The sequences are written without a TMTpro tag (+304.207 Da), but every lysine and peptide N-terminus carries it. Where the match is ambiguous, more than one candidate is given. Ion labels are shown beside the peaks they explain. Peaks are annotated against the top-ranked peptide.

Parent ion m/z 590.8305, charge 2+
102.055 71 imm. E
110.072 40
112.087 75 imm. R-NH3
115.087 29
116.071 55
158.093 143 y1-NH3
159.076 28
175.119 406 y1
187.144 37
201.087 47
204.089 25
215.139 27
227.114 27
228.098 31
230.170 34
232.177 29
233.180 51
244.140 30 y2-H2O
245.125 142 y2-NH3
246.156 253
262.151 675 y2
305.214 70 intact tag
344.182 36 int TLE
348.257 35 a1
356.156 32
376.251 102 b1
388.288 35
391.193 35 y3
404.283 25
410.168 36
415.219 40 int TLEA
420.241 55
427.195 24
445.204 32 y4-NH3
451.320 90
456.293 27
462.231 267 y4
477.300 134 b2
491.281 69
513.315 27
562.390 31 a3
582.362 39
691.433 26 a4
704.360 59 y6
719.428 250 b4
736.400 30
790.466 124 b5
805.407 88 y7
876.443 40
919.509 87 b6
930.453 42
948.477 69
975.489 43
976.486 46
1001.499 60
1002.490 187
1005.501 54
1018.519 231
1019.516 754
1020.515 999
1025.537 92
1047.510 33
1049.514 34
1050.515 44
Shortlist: {"ATLEAESR": "confident, 99%"}
PTMs: only the fixed ones | Molecular formula: C43[13C]7H86N12[15N]2O18 | Calculated monoisotopic mass: 1179.6420 Da | Share of listed intensity explained: 43% | Bond coverage: 6 of 7 | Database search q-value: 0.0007 | Source protein: Desmoplakin (Dsp, E9Q557) | Taxon: Mus musculus | Measured neutral mass: 1179.646 Da | Order not shown by the fragments: L3-E4

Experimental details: Sample from Mus musculus. Recorded for this sample: run type: fraction series; material: liver; fraction: 15. Proteins were subjected to digestion with trypsin. Spectra were acquired by HCD fragmentation; the instrument was Orbitrap Exploris 480.